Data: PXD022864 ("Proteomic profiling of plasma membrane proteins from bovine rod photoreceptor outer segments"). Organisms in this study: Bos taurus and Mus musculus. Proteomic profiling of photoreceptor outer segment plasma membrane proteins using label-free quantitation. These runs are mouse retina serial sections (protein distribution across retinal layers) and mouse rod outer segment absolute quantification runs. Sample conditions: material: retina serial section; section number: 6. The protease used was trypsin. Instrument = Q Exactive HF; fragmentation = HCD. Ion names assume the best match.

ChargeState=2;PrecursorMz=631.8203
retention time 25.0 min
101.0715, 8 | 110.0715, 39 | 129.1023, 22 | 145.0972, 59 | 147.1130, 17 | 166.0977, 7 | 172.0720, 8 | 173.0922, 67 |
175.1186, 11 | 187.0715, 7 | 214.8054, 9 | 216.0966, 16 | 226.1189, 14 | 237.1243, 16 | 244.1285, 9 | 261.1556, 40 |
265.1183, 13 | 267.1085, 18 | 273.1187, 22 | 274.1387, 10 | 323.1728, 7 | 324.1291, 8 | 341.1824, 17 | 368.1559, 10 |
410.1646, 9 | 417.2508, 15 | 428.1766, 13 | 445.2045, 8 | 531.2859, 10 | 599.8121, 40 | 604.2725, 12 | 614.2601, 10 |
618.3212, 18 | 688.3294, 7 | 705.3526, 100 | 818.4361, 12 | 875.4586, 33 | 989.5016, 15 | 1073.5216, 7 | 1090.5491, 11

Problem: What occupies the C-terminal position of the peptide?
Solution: K = lysine.

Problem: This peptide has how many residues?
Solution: The peptide has 13 residues.

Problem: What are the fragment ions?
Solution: y1 +K (147.1130) | y2 +N (261.1556) | y5 +NGV (531.2859) | y6 +S (618.3212) | y7 +S (705.3526) | y8 +I (818.4361) | y9 +G (875.4586) | y10 +N (989.5016) | y11 +T (1090.5491) | b2 +TA (173.0922) | b3 +T (274.1387) | b5 +NG (445.2045) | y1-H2O (129.1023) | y2-NH3 (244.1285) | y7-NH3 (688.3294) | y11-NH3 (1073.5216) | b5-NH3 (428.1766) | a2 (145.0972) | internal NG (172.0720) | internal TN (216.0966) | internal TNG (273.1187)

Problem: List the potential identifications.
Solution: TATNGISSNGVNK (prob. 0.99)

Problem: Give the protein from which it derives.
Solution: Very long chain fatty acid elongase 4 (Elovl4, Q9EQC4, Mus musculus), residues 281 to 293.

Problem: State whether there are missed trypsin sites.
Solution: No, none.

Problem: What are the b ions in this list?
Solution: b2, b3 and b5.